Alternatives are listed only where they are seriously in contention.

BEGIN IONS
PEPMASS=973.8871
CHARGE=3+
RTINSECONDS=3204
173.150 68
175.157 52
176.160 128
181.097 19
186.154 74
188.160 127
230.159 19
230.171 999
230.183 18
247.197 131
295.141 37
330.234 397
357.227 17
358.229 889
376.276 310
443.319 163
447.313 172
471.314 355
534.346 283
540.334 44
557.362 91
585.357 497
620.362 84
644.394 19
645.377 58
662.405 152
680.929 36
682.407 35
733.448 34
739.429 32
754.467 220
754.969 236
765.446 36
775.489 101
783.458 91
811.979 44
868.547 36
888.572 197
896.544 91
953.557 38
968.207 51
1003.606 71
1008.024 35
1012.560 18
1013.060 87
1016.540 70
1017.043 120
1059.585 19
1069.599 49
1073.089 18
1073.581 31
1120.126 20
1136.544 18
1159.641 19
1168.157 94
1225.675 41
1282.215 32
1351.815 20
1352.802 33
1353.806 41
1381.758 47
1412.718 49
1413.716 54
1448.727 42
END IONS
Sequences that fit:
1. [TMT6plex]-QINPTLGSQEDFK[TMT6plex]DLLQSAK[TMT6plex] - 99%
PTMs: a TMT 6/10/11-plex tag on the N-terminus, a TMT 6/10/11-plex tag on K13 and a TMT 6/10/11-plex tag on K20
Calculated mass: 2918.6322 Da
Error: +2.5 ppm
Explained intensity: 84%
Source protein: Amino acid transporter heavy chain SLC3A2 (Slc3a2, P10852)
Residues: 172-191
Measured neutral mass: 2918.639 Da
Order not shown by the fragments: S8-E10
Peaks accounted for:
mz,ion
230.171,whole tag
330.234,a1
358.229,b1
376.276,y1
443.319,a2
447.313,y2
471.314,b2
534.346,y3
557.362,a3
585.357,b3
620.362,DFK[TMT6plex] internal
644.394,y4-H2O
645.377,y4-NH3
662.405,y4
680.929,y8^2
682.407,b4
733.448,FK[TMT6plex]DL internal
754.467,y9^2
754.969,y9^2+i
765.446,b5-H2O
775.489,y5
783.458,b5
811.979,y10^2
868.547,a6
888.572,y6
896.544,b6
953.557,b7
968.207,precursor-NH3^3
1003.606,y7
1008.024,b14-NH3^2
1012.560,y14^2
1016.540,b14^2
1017.043,b14^2+i
1073.089,b15^2
1073.581,b15^2+i
1159.641,y17-NH3^2
1168.157,y17^2
1412.718,b11
1413.716,b11+i

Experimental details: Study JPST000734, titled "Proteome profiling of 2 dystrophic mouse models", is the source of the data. Species of origin: Mus musculus. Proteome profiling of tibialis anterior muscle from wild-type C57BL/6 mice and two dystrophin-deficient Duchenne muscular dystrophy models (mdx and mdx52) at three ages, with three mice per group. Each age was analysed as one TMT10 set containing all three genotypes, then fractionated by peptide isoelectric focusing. Recorded for this sample: strain: C57BL/6 background; material: tibialis anterior muscle; health: mixed: healthy and Duchenne muscular dystrophy models; time: 80 weeks of age; multiplexed genotypes: wild type, mdx, mdx52 (3 mice each); fraction: IEF fraction 59. Proteins were digested with trypsin. Fragmentation was carried out by HCD, with Q Exactive as the instrument.